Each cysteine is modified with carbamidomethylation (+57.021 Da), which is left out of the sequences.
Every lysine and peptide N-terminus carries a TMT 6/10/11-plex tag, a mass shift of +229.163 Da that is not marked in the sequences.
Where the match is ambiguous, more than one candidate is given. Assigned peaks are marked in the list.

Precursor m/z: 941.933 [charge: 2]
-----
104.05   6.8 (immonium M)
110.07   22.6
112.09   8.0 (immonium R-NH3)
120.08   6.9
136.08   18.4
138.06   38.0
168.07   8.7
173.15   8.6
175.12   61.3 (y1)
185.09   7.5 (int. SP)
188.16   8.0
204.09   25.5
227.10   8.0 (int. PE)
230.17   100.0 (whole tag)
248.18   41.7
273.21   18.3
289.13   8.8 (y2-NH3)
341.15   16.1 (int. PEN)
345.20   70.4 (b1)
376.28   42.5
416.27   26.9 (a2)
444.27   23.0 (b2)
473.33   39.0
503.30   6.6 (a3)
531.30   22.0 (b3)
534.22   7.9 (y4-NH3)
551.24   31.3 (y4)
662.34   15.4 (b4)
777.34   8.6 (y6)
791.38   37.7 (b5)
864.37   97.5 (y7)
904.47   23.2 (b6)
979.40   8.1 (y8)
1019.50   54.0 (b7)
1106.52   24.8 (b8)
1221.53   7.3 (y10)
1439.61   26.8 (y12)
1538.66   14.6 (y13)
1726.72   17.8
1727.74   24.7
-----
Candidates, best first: {"DVSMEIDSPENMMR": "99%"}
PTMs: only the fixed ones
Monoisotopic mass: 1881.8474 Da
Matched intensity: 69%
Bonds covered: 10 of 13
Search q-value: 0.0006
Species: Oreochromis niloticus
Measured neutral mass: 1881.851 Da

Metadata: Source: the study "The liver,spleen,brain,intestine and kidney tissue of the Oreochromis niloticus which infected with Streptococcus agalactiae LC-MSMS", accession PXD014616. Organism of origin: Oreochromis niloticus niloticus. Enzyme: trypsin. Fragmentation was carried out by HCD, with Q Exactive as the instrument.